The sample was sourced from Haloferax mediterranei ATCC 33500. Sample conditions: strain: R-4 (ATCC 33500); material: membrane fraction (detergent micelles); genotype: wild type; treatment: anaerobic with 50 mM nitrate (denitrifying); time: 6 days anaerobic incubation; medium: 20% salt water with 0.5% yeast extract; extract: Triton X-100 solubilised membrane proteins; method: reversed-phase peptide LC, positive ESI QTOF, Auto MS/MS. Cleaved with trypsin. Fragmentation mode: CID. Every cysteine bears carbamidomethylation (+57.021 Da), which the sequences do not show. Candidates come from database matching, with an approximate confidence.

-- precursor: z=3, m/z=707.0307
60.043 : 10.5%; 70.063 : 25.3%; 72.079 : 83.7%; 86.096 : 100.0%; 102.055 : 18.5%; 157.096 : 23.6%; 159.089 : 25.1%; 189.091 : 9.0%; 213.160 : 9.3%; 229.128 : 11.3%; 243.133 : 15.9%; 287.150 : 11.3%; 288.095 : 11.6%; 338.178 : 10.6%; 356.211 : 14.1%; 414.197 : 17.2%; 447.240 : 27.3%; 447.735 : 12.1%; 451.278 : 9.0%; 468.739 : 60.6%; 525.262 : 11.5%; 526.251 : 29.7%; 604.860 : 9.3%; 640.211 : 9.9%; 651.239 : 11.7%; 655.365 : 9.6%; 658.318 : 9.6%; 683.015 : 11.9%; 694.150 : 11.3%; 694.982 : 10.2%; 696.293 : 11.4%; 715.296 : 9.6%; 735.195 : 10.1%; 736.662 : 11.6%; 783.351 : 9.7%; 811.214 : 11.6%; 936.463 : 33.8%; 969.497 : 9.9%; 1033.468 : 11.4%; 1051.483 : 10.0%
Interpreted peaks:
- 60.04: immonium S
- 70.06: immonium P
- 72.08: immonium V
- 86.10: immonium L/I
- 102.06: a1
- 157.10: internal-GV
- 159.09: immonium W
- 229.13: internal-GK[+43.0058]
- 243.13: b2
- 338.18: y2
- 356.21: b3
- 468.74: y7^2
- 526.25: y8^2
- 655.37: b5
- 936.46: y7
- 969.50: b9
- 1033.47: y8-H2O
- 1051.48: y8
Shortlist:
1. ELLIWDAAGVDPSGK[+43.0058]WYR	weak
Observed mass: 2118.070 Da